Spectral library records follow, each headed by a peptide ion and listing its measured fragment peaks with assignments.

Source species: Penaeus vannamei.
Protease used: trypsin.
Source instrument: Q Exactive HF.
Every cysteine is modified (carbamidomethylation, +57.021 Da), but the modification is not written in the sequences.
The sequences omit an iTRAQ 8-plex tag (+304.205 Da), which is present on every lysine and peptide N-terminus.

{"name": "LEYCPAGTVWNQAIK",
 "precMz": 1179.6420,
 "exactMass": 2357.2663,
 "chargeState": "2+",
 "peakList": [[139.09,152],[141.09,697],[145.10,80],[147.11,683],[149.12,158],[157.10,89],[158.08,66],[159.09,153,"W immonium"],[159.10,214],[175.12,99],[201.18,96],[203.18,849],[205.19,131],[213.11,78],[219.19,68],[221.19,558],[223.20,129],[231.13,98],[243.11,88,"int(NQ)"],[253.08,231],[301.13,53],[304.22,106],[305.21,381],[309.15,108],[314.14,58,"int(NQA)"],[387.27,70],[390.29,198,"a1"],[408.22,62],[416.14,69],[417.29,54],[418.29,1000,"b1"],[426.23,50,"int(PAGTV)"],[429.19,51,"int(WNQ)"],[451.31,906,"y1"],[519.34,183,"a2"],[546.33,53],[547.33,848,"b2"],[564.39,222,"y2"],[612.32,55],[635.43,182,"y3"],[682.40,183,"a3"],[710.40,419,"b3"],[746.47,84,"y4-17"],[763.50,75,"y4"],[779.42,142],[842.44,217],[853.41,53],[854.41,57],[870.43,504,"b4"],[877.53,90,"y5"],[1010.53,50],[1038.52,162,"b6"],[1063.61,122,"y6"],[1095.54,109,"b7"],[1162.63,124],[1196.57,143,"b8"],[1277.64,52,"b9-18"],[1278.66,59],[1295.65,173,"b9"],[1320.75,54,"y9"],[1488.83,135,"y11"],[1596.77,49],[2054.02,52],[2055.08,72]]}
ID confidence: secure, 99%